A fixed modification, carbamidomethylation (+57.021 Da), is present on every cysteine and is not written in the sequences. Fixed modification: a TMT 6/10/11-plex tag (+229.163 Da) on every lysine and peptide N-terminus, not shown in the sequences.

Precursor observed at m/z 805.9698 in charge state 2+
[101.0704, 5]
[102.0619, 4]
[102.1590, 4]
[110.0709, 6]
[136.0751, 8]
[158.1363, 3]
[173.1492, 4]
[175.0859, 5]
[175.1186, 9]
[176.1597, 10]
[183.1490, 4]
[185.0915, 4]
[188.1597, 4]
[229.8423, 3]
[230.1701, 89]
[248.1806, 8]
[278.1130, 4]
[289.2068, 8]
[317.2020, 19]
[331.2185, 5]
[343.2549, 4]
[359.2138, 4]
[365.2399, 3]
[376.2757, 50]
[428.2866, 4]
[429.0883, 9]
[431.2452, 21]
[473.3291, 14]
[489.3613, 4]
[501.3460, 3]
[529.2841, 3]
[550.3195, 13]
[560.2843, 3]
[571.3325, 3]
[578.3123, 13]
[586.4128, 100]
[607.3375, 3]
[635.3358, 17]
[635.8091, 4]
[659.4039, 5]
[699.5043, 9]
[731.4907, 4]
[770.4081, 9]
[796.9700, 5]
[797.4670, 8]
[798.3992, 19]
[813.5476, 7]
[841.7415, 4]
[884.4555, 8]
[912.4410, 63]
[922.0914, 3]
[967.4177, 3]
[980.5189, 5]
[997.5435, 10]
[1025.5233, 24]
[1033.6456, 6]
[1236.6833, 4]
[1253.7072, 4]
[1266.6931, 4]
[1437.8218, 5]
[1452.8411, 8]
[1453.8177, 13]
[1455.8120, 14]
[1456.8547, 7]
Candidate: SNFGYNIPLK
Est. probability: 99%
Modified residues: only the fixed ones; Theoretical neutral mass: 1609.9234 Da; Cleavages seen: 9 of 9; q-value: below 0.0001; Observed mass: 1609.925 Da; Stretches of unproven order: none
Annotated peaks: 376.2757 is y1, 489.3613 is y2, 586.4128 is y3, 813.5476 is y5, 317.2020 is b1, 431.2452 is b2, 578.3123 is b3, 635.3358 is b4, 798.3992 is b5, 912.4410 is b6, 1025.5233 is b7, 289.2068 is a1, 550.3195 is a3, 607.3375 is a4, 770.4081 is a5, 796.9700 is prec-H2O 2+, 278.1130 is YN internal, 136.0751 is imm Y, 230.1701 is cleaved tag, 797.4670 is prec-H2O 2+ iso1

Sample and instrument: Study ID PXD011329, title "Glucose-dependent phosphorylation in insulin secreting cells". The sample under study is from Rattus norvegicus. Sample details: strain: INS-1E; material: cell lysate; medium: Krebs-Ringer bicarbonate HEPES buffer; multiplexed conditions: high glucose 16.7 mM and low glucose 2.5 mM at 5, 30 and 60 min. Protease: trypsin. MS used: LTQ Orbitrap Elite.